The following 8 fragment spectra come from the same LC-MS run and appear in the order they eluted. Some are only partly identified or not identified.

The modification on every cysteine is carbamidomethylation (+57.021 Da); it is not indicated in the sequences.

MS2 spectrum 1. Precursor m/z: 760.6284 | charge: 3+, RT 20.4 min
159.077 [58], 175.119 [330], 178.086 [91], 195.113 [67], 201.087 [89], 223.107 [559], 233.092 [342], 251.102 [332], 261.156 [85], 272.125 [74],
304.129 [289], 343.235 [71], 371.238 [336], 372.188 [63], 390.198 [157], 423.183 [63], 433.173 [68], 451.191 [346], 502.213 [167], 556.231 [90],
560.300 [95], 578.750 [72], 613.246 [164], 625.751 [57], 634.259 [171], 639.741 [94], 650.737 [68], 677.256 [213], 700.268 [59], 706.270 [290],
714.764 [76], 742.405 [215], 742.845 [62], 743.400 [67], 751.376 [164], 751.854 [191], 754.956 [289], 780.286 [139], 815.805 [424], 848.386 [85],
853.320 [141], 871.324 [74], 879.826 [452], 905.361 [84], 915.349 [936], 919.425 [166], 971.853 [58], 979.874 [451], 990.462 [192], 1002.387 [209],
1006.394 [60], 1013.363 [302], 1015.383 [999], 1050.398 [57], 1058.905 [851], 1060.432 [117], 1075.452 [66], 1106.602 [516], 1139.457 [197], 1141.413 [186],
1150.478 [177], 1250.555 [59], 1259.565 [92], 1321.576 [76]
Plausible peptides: no confident match

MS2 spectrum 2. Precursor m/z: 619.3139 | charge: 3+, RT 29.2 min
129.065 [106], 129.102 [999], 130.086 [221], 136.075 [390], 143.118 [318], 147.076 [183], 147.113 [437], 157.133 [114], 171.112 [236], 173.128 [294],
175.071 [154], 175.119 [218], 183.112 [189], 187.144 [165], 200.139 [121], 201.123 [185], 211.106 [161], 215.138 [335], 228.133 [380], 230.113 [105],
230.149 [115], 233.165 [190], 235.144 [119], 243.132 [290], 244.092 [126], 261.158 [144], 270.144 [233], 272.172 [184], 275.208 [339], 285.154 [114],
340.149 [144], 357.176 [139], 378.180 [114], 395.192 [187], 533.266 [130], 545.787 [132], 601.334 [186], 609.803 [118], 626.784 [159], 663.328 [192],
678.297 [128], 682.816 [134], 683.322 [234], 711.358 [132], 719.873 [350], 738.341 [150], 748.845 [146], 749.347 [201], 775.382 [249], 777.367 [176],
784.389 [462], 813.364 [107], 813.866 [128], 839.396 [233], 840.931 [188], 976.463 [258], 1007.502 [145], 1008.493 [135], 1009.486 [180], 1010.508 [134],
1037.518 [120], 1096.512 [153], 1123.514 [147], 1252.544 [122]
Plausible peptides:
  SSIELTKNENYWDKK via the M+1 peak - 99%
Ion assignments:
129.065 [106] = ?, 129.102 [999] = y_1-18, 130.086 [221] = y_1-17, 136.075 [390] = imm(Y), 143.118 [318] = ?, 147.076 [183] = a_2, 147.113 [437] = y_1, 157.133 [114] = ?, 171.112 [236] = ?, 173.128 [294] = ?,
175.071 [154] = b_2, 175.119 [218] = ?, 183.112 [189] = ?, 187.144 [165] = ?, 200.139 [121] = ?, 201.123 [185] = ?, 211.106 [161] = ?, 215.138 [335] = ?, 228.133 [380] = ?, 230.113 [105] = ?,
230.149 [115] = ?, 233.165 [190] = ?, 235.144 [119] = ?, 243.132 [290] = ?, 244.092 [126] = ?, 261.158 [144] = ?, 270.144 [233] = b_3-18, 272.172 [184] = ?, 275.208 [339] = y_2, 285.154 [114] = ?,
340.149 [144] = ?, 357.176 [139] = ?, 378.180 [114] = ?, 395.192 [187] = ?, 533.266 [130] = ?, 545.787 [132] = ?, 601.334 [186] = ?, 609.803 [118] = ?, 626.784 [159] = ?, 663.328 [192] = y_10(2+),
678.297 [128] = ?, 682.816 [134] = ?, 683.322 [234] = ?, 711.358 [132] = y_11-17(2+), 719.873 [350] = y_11(2+), 738.341 [150] = ?, 748.845 [146] = ?, 749.347 [201] = ?, 775.382 [249] = y_12-18(2+), 777.367 [176] = ?,
784.389 [462] = y_12(2+), 813.364 [107] = ?, 813.866 [128] = ?, 839.396 [233] = ?, 840.931 [188] = y_13(2+), 976.463 [258] = ?, 1007.502 [145] = ?, 1008.493 [135] = ?, 1009.486 [180] = ?, 1010.508 [134] = ?,
1037.518 [120] = ?, 1096.512 [153] = y_8, 1123.514 [147] = ?, 1252.544 [122] = ?

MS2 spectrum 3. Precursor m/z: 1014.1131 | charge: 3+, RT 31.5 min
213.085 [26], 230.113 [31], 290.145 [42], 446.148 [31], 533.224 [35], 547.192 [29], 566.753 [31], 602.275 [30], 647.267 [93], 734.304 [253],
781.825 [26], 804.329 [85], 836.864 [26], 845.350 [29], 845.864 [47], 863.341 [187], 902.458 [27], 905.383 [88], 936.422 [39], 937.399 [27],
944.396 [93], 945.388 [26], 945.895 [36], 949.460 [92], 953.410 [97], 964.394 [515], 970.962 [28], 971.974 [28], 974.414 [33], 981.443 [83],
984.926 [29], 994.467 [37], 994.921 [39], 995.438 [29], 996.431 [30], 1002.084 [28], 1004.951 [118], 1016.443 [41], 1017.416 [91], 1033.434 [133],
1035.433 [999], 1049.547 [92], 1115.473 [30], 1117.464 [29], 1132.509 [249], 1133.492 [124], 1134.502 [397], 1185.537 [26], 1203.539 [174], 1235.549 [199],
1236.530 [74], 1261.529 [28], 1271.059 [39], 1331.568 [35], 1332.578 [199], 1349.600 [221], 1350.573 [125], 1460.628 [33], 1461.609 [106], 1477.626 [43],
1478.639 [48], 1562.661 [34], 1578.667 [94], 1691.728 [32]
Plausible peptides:
  SDNETKETQVAEETQNTVATESNNEDR via the M+1 peak - 99%
Ion assignments:
213.085 [26] = ?, 230.113 [31] = internal TQ, 290.145 [42] = y_2, 446.148 [31] = b_4, 533.224 [35] = y_4, 547.192 [29] = b_5, 566.753 [31] = b_10(2+), 602.275 [30] = b_11(2+), 647.267 [93] = y_5, 734.304 [253] = y_6,
781.825 [26] = b_14(2+), 804.329 [85] = b_7, 836.864 [26] = b_15-18(2+), 845.350 [29] = y_7-18, 845.864 [47] = b_15(2+), 863.341 [187] = y_7, 902.458 [27] = ?, 905.383 [88] = b_8, 936.422 [39] = ?, 937.399 [27] = ?,
944.396 [93] = b_17-18(2+), 945.388 [26] = y_17-18(2+), 945.895 [36] = y_17-17(2+), 949.460 [92] = ?, 953.410 [97] = b_17(2+), 964.394 [515] = y_8, 970.962 [28] = ?, 971.974 [28] = ?, 974.414 [33] = ?, 981.443 [83] = ?,
984.926 [29] = ?, 994.467 [37] = ?, 994.921 [39] = y_18-18(2+), 995.438 [29] = y_18-17(2+), 996.431 [30] = ?, 1002.084 [28] = ?, 1004.951 [118] = ?, 1016.443 [41] = ?, 1017.416 [91] = y_9-18, 1033.434 [133] = b_9,
1035.433 [999] = y_9, 1049.547 [92] = ?, 1115.473 [30] = b_10-17, 1117.464 [29] = y_10-17, 1132.509 [249] = b_10, 1133.492 [124] = ?, 1134.502 [397] = y_10, 1185.537 [26] = b_11-18, 1203.539 [174] = b_11, 1235.549 [199] = y_11,
1236.530 [74] = ?, 1261.529 [28] = ?, 1271.059 [39] = ?, 1331.568 [35] = y_12-18, 1332.578 [199] = b_12, 1349.600 [221] = y_12, 1350.573 [125] = ?, 1460.628 [33] = y_13-17, 1461.609 [106] = b_13, 1477.626 [43] = y_13,
1478.639 [48] = y_13+i, 1562.661 [34] = b_14, 1578.667 [94] = y_14, 1691.728 [32] = ?

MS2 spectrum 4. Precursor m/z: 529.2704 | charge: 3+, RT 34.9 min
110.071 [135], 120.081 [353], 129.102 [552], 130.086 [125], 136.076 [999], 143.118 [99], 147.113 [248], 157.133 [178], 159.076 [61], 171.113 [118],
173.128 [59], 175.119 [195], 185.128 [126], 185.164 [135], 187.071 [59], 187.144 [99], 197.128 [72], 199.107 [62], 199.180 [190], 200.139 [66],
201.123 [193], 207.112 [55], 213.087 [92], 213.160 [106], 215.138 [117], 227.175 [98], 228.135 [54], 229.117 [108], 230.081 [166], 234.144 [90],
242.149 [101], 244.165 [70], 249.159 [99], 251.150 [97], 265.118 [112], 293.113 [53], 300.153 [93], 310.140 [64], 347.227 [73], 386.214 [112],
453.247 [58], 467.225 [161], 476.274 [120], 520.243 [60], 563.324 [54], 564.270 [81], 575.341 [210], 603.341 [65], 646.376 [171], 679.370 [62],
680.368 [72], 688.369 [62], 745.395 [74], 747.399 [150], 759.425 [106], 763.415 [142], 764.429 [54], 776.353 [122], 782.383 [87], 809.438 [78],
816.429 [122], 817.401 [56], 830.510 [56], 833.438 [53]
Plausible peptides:
  LHDTPPDYAVELSK via the M+1 peak - 99%
Ion assignments:
110.071 [135] = imm(H), 120.081 [353] = ?, 129.102 [552] = y_1-18, 130.086 [125] = y_1-17, 136.076 [999] = imm(Y), 143.118 [99] = ?, 147.113 [248] = y_1, 157.133 [178] = ?, 159.076 [61] = ?, 171.113 [118] = ?,
173.128 [59] = ?, 175.119 [195] = ?, 185.128 [126] = ?, 185.164 [135] = ?, 187.071 [59] = ?, 187.144 [99] = ?, 197.128 [72] = ?, 199.107 [62] = ?, 199.180 [190] = ?, 200.139 [66] = ?,
201.123 [193] = ?, 207.112 [55] = ?, 213.087 [92] = ?, 213.160 [106] = ?, 215.138 [117] = ?, 227.175 [98] = ?, 228.135 [54] = ?, 229.117 [108] = ?, 230.081 [166] = ?, 234.144 [90] = y_2,
242.149 [101] = ?, 244.165 [70] = ?, 249.159 [99] = ?, 251.150 [97] = b_2, 265.118 [112] = ?, 293.113 [53] = ?, 300.153 [93] = internal AVE, 310.140 [64] = internal PPD, 347.227 [73] = y_3, 386.214 [112] = ?,
453.247 [58] = ?, 467.225 [161] = b_4, 476.274 [120] = y_4, 520.243 [60] = ?, 563.324 [54] = ?, 564.270 [81] = ?, 575.341 [210] = y_5, 603.341 [65] = ?, 646.376 [171] = y_6, 679.370 [62] = ?,
680.368 [72] = ?, 688.369 [62] = ?, 745.395 [74] = ?, 747.399 [150] = ?, 759.425 [106] = ?, 763.415 [142] = ?, 764.429 [54] = ?, 776.353 [122] = b_7, 782.383 [87] = ?, 809.438 [78] = y_7,
816.429 [122] = ?, 817.401 [56] = ?, 830.510 [56] = ?, 833.438 [53] = ?

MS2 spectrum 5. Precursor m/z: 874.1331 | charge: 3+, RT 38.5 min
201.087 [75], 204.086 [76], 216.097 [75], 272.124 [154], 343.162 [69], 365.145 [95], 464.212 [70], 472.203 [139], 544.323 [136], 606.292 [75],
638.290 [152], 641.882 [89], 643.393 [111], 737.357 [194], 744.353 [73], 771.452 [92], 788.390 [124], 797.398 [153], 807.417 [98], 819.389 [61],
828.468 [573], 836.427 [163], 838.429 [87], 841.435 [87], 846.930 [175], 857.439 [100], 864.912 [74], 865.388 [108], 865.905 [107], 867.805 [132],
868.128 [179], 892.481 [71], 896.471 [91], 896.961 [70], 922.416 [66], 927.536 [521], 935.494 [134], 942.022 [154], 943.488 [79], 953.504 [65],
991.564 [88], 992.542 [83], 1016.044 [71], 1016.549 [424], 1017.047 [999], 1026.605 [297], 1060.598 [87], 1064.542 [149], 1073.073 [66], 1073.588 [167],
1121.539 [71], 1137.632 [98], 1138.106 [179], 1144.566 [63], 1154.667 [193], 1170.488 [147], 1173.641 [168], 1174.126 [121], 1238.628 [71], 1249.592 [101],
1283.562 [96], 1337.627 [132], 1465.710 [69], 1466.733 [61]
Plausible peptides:
  VTDANHVVVEGTDKQVVGQVAANIR via the M+1 peak - 99%
Ion assignments:
201.087 [75] = ?, 204.086 [76] = ?, 216.097 [75] = ?, 272.124 [154] = ?, 343.162 [69] = ?, 365.145 [95] = ?, 464.212 [70] = ?, 472.203 [139] = ?, 544.323 [136] = y_5, 606.292 [75] = ?,
638.290 [152] = b_6, 641.882 [89] = y_12(2+), 643.393 [111] = y_6, 737.357 [194] = b_7, 744.353 [73] = ?, 771.452 [92] = y_7, 788.390 [124] = b_15-18(2+), 797.398 [153] = b_15(2+), 807.417 [98] = ?, 819.389 [61] = b_8-17,
828.468 [573] = y_8, 836.427 [163] = b_8, 838.429 [87] = b_16-17(2+), 841.435 [87] = ?, 846.930 [175] = b_16(2+), 857.439 [100] = ?, 864.912 [74] = ?, 865.388 [108] = ?, 865.905 [107] = ?, 867.805 [132] = precursor-18(3+),
868.128 [179] = precursor-17(3+), 892.481 [71] = y_17(2+), 896.471 [91] = b_17(2+), 896.961 [70] = ?, 922.416 [66] = ?, 927.536 [521] = y_9, 935.494 [134] = b_9, 942.022 [154] = y_18(2+), 943.488 [79] = ?, 953.504 [65] = ?,
991.564 [88] = y_19(2+), 992.542 [83] = ?, 1016.044 [71] = ?, 1016.549 [424] = ?, 1017.047 [999] = ?, 1026.605 [297] = y_10, 1060.598 [87] = ?, 1064.542 [149] = b_10, 1073.073 [66] = ?, 1073.588 [167] = ?,
1121.539 [71] = ?, 1137.632 [98] = y_11-17, 1138.106 [179] = ?, 1144.566 [63] = ?, 1154.667 [193] = y_11, 1170.488 [147] = ?, 1173.641 [168] = ?, 1174.126 [121] = ?, 1238.628 [71] = ?, 1249.592 [101] = ?,
1283.562 [96] = ?, 1337.627 [132] = b_13, 1465.710 [69] = b_14, 1466.733 [61] = ?

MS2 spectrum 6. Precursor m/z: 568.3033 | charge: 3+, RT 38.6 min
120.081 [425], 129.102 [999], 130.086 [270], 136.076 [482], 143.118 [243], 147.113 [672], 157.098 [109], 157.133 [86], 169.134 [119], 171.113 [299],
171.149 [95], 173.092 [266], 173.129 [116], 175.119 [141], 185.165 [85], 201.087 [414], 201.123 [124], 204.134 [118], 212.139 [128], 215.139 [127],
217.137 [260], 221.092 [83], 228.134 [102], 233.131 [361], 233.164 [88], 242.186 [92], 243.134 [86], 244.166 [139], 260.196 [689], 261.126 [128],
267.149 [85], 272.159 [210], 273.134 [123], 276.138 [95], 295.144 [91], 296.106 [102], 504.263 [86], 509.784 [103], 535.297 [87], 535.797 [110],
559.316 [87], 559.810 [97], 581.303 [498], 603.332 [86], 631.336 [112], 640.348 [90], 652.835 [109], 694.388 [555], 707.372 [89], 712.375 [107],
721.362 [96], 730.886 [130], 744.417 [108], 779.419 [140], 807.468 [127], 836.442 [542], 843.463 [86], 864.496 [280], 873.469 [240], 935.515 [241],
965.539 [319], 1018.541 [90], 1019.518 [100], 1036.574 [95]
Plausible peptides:
  M[Oxidation]KFFIDTAKVEDIK via the M+2 peak - 75%
Ion assignments:
120.081 [425] = imm(F), 129.102 [999] = y_1-18, 130.086 [270] = y_1-17, 136.076 [482] = ?, 143.118 [243] = ?, 147.113 [672] = y_1, 157.098 [109] = ?, 157.133 [86] = ?, 169.134 [119] = ?, 171.113 [299] = ?,
171.149 [95] = ?, 173.092 [266] = ?, 173.129 [116] = ?, 175.119 [141] = ?, 185.165 [85] = ?, 201.087 [414] = ?, 201.123 [124] = ?, 204.134 [118] = ?, 212.139 [128] = b_2-64, 215.139 [127] = ?,
217.137 [260] = ?, 221.092 [83] = ?, 228.134 [102] = ?, 233.131 [361] = ?, 233.164 [88] = ?, 242.186 [92] = y_2-18, 243.134 [86] = ?, 244.166 [139] = ?, 260.196 [689] = y_2, 261.126 [128] = ?,
267.149 [85] = ?, 272.159 [210] = ?, 273.134 [123] = ?, 276.138 [95] = b_2, 295.144 [91] = ?, 296.106 [102] = ?, 504.263 [86] = y_4, 509.784 [103] = ?, 535.297 [87] = ?, 535.797 [110] = ?,
559.316 [87] = ?, 559.810 [97] = ?, 581.303 [498] = ?, 603.332 [86] = y_5, 631.336 [112] = y_11-17(2+), 640.348 [90] = ?, 652.835 [109] = ?, 694.388 [555] = ?, 707.372 [89] = ?, 712.375 [107] = ?,
721.362 [96] = b_12(2+), 730.886 [130] = ?, 744.417 [108] = ?, 779.419 [140] = ?, 807.468 [127] = ?, 836.442 [542] = ?, 843.463 [86] = ?, 864.496 [280] = ?, 873.469 [240] = ?, 935.515 [241] = ?,
965.539 [319] = ?, 1018.541 [90] = y_9, 1019.518 [100] = ?, 1036.574 [95] = ?

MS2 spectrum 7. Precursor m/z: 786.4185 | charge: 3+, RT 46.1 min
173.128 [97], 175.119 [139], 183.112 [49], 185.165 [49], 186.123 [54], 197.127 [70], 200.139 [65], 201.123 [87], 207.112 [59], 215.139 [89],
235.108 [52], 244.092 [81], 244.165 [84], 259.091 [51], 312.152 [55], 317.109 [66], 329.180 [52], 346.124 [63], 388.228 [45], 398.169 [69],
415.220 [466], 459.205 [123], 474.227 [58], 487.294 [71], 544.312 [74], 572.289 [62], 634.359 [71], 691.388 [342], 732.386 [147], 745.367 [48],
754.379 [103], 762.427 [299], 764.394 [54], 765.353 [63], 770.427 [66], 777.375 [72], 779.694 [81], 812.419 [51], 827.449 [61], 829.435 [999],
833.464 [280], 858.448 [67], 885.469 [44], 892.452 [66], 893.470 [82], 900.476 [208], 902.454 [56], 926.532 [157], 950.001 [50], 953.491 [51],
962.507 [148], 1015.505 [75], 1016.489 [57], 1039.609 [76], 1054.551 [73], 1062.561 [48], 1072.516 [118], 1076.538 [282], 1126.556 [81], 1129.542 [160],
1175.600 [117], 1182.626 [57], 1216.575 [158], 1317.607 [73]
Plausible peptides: unidentified

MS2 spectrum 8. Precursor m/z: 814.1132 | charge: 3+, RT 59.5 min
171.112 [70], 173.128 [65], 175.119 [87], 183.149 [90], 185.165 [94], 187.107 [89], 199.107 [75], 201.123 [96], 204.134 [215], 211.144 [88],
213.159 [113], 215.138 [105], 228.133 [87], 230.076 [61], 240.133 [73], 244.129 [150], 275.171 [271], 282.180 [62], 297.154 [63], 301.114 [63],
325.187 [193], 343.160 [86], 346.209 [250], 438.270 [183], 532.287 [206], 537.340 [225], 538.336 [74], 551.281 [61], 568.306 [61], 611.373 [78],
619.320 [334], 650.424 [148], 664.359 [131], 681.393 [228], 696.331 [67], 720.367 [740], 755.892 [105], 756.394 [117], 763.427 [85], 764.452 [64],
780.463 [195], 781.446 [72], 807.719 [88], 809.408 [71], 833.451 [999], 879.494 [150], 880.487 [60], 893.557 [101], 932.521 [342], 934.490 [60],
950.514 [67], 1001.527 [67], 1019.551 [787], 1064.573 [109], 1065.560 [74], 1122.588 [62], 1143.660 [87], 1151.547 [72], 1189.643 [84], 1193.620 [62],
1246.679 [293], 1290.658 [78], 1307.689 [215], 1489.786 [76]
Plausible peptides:
  SGVPLNLVINDAGGLSVLTSWAAGK via the M+1 peak - 98%
Ion assignments:
171.112 [70] = internal GL, 173.128 [65] = internal LS-28, 175.119 [87] = ?, 183.149 [90] = internal PL-28, 185.165 [94] = internal LV-28, 187.107 [89] = y_2-17, 199.107 [75] = ?, 201.123 [96] = internal LS, 204.134 [215] = y_2, 211.144 [88] = internal PL,
213.159 [113] = internal LV, 215.138 [105] = internal LT, 228.133 [87] = internal LN, 230.076 [61] = internal ND, 240.133 [73] = ?, 244.129 [150] = b_3, 275.171 [271] = y_3, 282.180 [62] = ?, 297.154 [63] = ?, 301.114 [63] = internal NDA,
325.187 [193] = internal PLN, 343.160 [86] = internal IND, 346.209 [250] = y_4, 438.270 [183] = internal PLNL, 532.287 [206] = y_5, 537.340 [225] = internal PLNLV, 538.336 [74] = ?, 551.281 [61] = b_6-17, 568.306 [61] = b_6, 611.373 [78] = ?,
619.320 [334] = y_6, 650.424 [148] = internal PLNLVI, 664.359 [131] = ?, 681.393 [228] = b_7, 696.331 [67] = ?, 720.367 [740] = y_7, 755.892 [105] = ?, 756.394 [117] = ?, 763.427 [85] = b_8-17, 764.452 [64] = ?,
780.463 [195] = b_8, 781.446 [72] = ?, 807.719 [88] = ?, 809.408 [71] = ?, 833.451 [999] = y_8, 879.494 [150] = ?, 880.487 [60] = ?, 893.557 [101] = ?, 932.521 [342] = y_9, 934.490 [60] = ?,
950.514 [67] = ?, 1001.527 [67] = ?, 1019.551 [787] = y_10, 1064.573 [109] = ?, 1065.560 [74] = ?, 1122.588 [62] = ?, 1143.660 [87] = ?, 1151.547 [72] = ?, 1189.643 [84] = ?, 1193.620 [62] = ?,
1246.679 [293] = y_13, 1290.658 [78] = b_14-17, 1307.689 [215] = b_14, 1489.786 [76] = ?

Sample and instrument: The peptides result from digestion with trypsin.